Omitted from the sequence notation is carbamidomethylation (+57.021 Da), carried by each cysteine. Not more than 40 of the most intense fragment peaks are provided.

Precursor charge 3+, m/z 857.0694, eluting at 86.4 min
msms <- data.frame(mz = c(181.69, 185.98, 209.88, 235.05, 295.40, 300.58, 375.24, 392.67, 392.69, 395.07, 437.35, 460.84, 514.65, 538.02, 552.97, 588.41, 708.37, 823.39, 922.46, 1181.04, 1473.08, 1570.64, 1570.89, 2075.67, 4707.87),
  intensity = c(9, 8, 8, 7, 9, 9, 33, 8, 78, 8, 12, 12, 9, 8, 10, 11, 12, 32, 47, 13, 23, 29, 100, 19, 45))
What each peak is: y3 (375.24), y6 (708.37), y7 (823.39), y8 (922.46)
Potential peptides:
  YTDLNYIGEGAYGMVVDAFDTVR [0.60]
Observed mass: 2568.186 Da

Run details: The specimen is from Schistosoma mansoni. The protein sample was treated with trypsin for digestion.